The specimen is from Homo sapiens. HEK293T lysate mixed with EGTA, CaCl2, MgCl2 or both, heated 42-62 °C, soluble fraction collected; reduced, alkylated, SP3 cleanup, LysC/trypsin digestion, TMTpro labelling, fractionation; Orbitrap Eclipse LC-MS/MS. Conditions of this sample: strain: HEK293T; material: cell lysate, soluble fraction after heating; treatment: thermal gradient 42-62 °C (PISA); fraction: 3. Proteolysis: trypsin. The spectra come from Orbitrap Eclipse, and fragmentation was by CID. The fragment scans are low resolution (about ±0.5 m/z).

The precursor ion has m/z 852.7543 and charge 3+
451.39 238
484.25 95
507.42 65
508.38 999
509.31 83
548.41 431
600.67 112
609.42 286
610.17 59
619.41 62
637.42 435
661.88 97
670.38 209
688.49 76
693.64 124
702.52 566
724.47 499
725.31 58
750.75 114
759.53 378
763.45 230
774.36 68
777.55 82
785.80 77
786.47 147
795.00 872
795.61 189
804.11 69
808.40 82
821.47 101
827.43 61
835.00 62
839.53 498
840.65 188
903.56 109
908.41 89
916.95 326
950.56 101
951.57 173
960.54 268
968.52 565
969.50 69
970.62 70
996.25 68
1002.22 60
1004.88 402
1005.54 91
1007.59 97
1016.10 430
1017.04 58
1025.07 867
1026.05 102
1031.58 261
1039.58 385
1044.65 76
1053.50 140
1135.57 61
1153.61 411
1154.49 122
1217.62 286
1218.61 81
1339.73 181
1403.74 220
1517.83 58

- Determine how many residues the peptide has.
  Residues: 16.

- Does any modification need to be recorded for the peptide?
  Yes. Modification entry: a TMTpro tag on K2 and a TMTpro tag on K16.

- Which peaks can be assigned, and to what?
  y1 (451.39) | y2 (508.38) | y2 13C (509.31) | b2 (548.41) | b7^2+ (609.42) | y3-H2O (619.41) | y3 (637.42) | y9^2+ (670.38) | b8^2+ (702.52) | y4 (724.47) | y4 13C (725.31) | b9^2+ (759.53) | y10^2+ (763.45) | b4 (774.36) | b10^2+ (795.00) | y5-H2O (821.47) | y11^2+ (827.43) | y5 (839.53) | y5 13C (840.65) | b5 (903.56) | b12^2+ (916.95) | y6-H2O (950.56) | b13-H2O^2+ or y6-NH3 (951.57) | b13^2+ (960.54) | y6 (968.52) | y6 13C (969.50) | y14^2+ (1004.88) | b14-H2O^2+ (1016.10) | b14^2+ (1025.07) | b6 (1031.58) | y7 (1039.58) | b15-H2O^2+ (1044.65) | b15^2+ (1053.50) | y8-H2O (1135.57) | y8 (1153.61) | y8 13C (1154.49) | b7 (1217.62) | b7 13C (1218.61) | y9 (1339.73) | b8 (1403.74) | b9 (1517.83)

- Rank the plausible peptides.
  - DK[TMTpro]PEEQWWNAEDSEGK[TMTpro]: highly likely, 95%

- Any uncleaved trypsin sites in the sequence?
  The peptide contains none.

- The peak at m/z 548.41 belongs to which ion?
  m/z 548.41, ion b2, the first 2 residues (DK), charge 1+.

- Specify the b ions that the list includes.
  b2, b4, b5, b6, b7, b8, b9, b10, b12, b13, b14 and b15.